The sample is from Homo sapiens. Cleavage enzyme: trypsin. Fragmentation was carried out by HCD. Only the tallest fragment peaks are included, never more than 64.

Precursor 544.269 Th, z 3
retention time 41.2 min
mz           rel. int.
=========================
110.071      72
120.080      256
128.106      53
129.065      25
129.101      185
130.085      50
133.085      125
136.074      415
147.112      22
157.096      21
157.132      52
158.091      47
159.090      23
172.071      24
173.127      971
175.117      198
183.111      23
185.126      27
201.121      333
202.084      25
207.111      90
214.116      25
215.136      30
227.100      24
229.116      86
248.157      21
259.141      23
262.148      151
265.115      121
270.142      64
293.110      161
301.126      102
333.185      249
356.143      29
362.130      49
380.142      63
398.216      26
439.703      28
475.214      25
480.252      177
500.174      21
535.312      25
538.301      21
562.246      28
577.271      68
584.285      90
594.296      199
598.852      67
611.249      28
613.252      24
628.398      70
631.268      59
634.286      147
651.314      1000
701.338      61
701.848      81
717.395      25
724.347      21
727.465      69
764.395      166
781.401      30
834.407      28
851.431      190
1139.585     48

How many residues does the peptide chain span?
Its length is 15 residues.

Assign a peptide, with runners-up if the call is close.
1. SIYESSLSIGNFASR, probability 0.99

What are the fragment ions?
120.080 → Imm-F
136.074 → Imm-Y
158.091 → y1-NH3
172.071 → internal-GN
173.127 → a2
175.117 → y1
183.111 → b2-H2O
201.121 → b2
262.148 → y2
265.115 → internal-YE-CO
293.110 → internal-YE
333.185 → y3
362.130 → internal-YES-H2O
380.142 → internal-YES
475.214 → b4-H2O
480.252 → y4
562.246 → b5-H2O
577.271 → y5-NH3
594.296 → y5
634.286 → y6-NH3
651.314 → y6
764.395 → y7
834.407 → y8-NH3
851.431 → y8

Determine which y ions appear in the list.
y1, y2, y3, y4, y5, y6, y7 and y8.

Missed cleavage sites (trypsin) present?
Missed cleavages: none.